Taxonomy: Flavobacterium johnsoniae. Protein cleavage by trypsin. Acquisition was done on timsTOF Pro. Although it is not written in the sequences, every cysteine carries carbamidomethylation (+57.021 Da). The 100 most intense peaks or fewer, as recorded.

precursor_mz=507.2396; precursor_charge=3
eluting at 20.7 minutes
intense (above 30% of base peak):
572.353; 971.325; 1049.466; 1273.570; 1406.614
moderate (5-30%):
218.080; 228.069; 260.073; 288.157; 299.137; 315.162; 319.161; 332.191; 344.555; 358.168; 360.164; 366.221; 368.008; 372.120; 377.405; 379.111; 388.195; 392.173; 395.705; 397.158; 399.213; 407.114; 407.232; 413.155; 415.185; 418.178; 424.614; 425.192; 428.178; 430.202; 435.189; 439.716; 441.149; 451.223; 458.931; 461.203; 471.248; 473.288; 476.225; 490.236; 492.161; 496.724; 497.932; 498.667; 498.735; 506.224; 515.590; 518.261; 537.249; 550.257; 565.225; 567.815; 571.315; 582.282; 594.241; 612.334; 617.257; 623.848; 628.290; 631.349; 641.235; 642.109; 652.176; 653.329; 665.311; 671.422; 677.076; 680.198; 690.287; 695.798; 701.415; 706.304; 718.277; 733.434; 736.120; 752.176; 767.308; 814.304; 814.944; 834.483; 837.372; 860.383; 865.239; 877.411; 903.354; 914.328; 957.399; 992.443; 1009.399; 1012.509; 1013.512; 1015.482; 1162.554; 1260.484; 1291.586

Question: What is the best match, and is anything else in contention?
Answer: LDEIGDSHFSSNAK
Reliability: 0.99

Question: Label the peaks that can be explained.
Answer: 315.162 [y3-NH3]; 332.191 [y3]; 358.168 [b3]; 415.185 [internal-DEIG]; 425.192 [b8-H2O²⁺]; 430.202 [y8-H2O²⁺]; 471.248 [b4]; 496.724 [y9²⁺]; 653.329 [y6]; 860.383 [y8-NH3]; 877.411 [y8]; 992.443 [y9]; 1049.466 [y10]; 1162.554 [y11]; 1273.570 [y12-H2O]; 1291.586 [y12]; 1406.614 [y13]

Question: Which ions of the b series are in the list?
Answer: b3 and b4.

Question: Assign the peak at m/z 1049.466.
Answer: Ion y10 is the peak at m/z 1049.466: the last 10 residues (GDSHFSSNAK), charge 1+.

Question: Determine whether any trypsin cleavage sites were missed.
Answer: No, none.